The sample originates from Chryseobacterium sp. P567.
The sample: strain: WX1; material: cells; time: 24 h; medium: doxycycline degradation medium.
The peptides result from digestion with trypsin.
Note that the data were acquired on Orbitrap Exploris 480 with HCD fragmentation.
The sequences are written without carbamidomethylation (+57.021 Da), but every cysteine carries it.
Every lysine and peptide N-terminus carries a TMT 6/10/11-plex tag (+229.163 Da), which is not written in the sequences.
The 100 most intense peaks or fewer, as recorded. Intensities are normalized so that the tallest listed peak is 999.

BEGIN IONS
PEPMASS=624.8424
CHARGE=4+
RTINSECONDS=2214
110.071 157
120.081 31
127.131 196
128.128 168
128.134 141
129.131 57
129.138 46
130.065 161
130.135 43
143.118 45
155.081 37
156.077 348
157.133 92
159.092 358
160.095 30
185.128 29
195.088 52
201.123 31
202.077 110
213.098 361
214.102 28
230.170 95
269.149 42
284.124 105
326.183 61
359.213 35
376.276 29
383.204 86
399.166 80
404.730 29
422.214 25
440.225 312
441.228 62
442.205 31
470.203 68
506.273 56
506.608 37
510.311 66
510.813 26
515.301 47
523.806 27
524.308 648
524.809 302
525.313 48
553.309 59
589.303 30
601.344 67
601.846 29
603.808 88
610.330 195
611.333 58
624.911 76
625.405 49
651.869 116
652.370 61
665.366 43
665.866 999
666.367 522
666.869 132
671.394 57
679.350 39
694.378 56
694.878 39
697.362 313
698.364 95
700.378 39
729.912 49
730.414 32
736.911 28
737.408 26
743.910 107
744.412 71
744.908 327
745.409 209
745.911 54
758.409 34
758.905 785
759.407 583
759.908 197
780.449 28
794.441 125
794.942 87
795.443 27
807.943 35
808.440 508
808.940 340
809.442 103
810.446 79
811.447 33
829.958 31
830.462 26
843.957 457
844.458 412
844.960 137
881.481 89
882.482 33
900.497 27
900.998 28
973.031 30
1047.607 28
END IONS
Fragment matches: imm. H 110.071 | reporter 127.131 | reporter 128.128 | reporter 128.134 | reporter 129.131 | reporter 129.138 | reporter 130.135 | internal PG 155.081 | y1 156.077 | internal AI-CO 157.133 | imm. W 159.092 | imm. W isotope 160.095 | internal AI 185.128 | y2-H2O 195.088 | internal IS 201.123 | y2 213.098 | y2 isotope 214.102 | whole tag 230.170 | internal PGE 284.124 | y3 326.183 | b1 359.213 | y4 383.204 | y5 440.225 | y5 isotope 441.228 | internal PGEW 470.203 | b5-H2O(2+) 515.301 | b5(2+) 524.308 | b5(2+) isotope 524.809 | b5(2+) 2nd isotope 525.313 | y6 553.309 | b3 589.303 | b7(2+) 601.344 | b7(2+) isotope 601.846 | y7 610.330 | y7 isotope 611.333 | b8(2+) 665.866 | b8(2+) isotope 666.367 | b8(2+) 2nd isotope 666.869 | y8-H2O 679.350 | y8 697.362 | y8 isotope 698.364 | b9(2+) 758.905 | b9(2+) isotope 759.407 | b9(2+) 2nd isotope 759.908 | b10(2+) 808.440 | b10(2+) isotope 808.940 | b10(2+) 2nd isotope 809.442 | b11(2+) 843.957 | b11(2+) isotope 844.458 | b11(2+) 2nd isotope 844.960 | y10 881.481 | y10 isotope 882.482 | b12(2+) 900.497 | b12(2+) isotope 900.998 | b5 1047.607
Best match: ETETKPGEWVAISGIGGLGH
Confidence in the match: very high
Modifications: only the fixed ones
Elemental formula: C106[13C]8H180N26[15N]2O34
Intensity explained: 78%